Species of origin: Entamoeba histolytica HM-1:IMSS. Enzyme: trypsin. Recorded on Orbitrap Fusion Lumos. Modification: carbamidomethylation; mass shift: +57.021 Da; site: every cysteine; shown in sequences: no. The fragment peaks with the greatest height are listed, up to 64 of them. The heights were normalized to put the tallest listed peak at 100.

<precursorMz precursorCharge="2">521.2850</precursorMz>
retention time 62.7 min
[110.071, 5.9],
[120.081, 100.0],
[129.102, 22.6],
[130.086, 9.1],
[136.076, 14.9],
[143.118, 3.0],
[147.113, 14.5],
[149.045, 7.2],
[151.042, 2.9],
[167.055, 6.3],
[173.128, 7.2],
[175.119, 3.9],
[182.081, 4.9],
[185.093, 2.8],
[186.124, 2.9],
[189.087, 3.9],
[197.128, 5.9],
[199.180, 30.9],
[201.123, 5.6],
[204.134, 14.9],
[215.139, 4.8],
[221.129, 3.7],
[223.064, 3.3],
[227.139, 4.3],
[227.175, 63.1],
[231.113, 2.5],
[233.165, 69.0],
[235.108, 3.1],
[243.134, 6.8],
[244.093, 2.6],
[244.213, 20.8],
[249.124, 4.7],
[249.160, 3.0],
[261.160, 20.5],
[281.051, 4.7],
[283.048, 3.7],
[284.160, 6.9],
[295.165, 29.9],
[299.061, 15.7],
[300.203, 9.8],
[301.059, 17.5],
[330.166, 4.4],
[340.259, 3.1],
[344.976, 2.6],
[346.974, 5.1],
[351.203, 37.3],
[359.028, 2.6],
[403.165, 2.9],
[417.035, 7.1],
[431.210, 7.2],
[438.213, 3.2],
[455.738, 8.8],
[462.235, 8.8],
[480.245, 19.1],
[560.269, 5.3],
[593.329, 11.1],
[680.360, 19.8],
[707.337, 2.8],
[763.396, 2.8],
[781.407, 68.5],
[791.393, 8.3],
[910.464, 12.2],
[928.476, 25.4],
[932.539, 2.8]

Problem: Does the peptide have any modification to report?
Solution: No modification to report.

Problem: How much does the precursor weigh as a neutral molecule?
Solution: 1040.555 Da, found by subtracting 1.00728 from the m/z and multiplying the difference by 2.

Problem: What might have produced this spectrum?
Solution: IFTSIEFGK [high]

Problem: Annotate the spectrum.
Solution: y1 = 147.113, y2 = 204.134, y3 = 351.203, y4 = 480.245, y5 = 593.329, y6 = 680.360, y7 = 781.407, y8 = 928.476, b2 = 261.160, y1-H2O = 129.102, y1-NH3 = 130.086, y2-H2O = 186.124, y4-H2O = 462.235, y7-H2O = 763.396, y8-H2O = 910.464, y8-H2O++ = 455.738, a2 = 233.165, int SI-CO = 173.128, int TS = 189.087, int SI = 201.123, int IE-CO = 215.139, int FT-CO = 221.129, int FT-H2O = 231.113, int IE = 243.134, int FT = 249.124, int SIE = 330.166, int TSIE = 431.210, immonium F = 120.081

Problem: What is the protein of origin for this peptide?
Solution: Cysteine-rich surface protein (EHI_058920, C4MAD9), residues 32 to 40.

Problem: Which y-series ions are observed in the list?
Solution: y1, y2, y3, y4, y5, y6, y7 and y8.

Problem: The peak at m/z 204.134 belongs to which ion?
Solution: m/z 204.134: y2, the last 2 residues (GK), charge 1+.

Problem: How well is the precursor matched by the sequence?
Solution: The theoretical value, m/z 521.2844, yields a relative error of +1.2 ppm.